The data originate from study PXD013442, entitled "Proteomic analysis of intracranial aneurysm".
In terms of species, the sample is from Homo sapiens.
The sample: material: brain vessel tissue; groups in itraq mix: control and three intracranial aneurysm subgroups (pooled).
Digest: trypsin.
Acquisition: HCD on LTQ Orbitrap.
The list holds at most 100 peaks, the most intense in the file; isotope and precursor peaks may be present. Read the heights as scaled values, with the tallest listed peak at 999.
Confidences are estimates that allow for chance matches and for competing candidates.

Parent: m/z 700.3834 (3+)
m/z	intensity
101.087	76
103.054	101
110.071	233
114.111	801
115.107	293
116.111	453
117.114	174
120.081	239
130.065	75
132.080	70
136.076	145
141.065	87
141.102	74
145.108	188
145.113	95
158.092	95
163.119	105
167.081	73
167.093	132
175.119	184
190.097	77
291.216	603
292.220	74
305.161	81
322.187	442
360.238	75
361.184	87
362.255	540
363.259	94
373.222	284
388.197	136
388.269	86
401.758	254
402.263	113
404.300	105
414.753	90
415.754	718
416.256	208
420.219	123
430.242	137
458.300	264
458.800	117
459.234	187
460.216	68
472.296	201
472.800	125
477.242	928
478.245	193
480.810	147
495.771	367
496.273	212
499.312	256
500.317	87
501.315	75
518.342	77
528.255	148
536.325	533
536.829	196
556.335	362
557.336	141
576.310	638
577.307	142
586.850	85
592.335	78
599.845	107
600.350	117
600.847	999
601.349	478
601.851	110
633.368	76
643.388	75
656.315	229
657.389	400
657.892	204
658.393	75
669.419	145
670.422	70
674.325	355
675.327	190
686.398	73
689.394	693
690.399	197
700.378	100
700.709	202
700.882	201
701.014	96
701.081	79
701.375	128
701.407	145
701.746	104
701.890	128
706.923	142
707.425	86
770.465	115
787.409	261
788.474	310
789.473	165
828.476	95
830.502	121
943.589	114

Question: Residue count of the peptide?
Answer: It has 18 residues.

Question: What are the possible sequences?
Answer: [iTRAQ4plex]-DQASQLLAGTEATLGHAK[iTRAQ4plex], 0.99

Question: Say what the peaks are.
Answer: 110.071 -> imm(H) | 114.111 -> reporter ion | 115.107 -> reporter ion | 116.111 -> reporter ion | 117.114 -> reporter ion | 291.216 -> y1+ | 292.220 -> y1+ iso1 | 362.255 -> y2+ | 363.259 -> y2+ iso1 | 388.197 -> b2+ | 459.234 -> b3+ | 499.312 -> y3+ | 500.317 -> y3+ iso1 | 528.255 -> b4-H2O+ | 556.335 -> y4+ | 557.336 -> y4+ iso1 | 656.315 -> b5-H2O+ | 669.419 -> y5+ | 670.422 -> y5+ iso1 | 674.325 -> b5+ | 675.327 -> b5+ iso1 | 770.465 -> y6+ | 787.409 -> b6+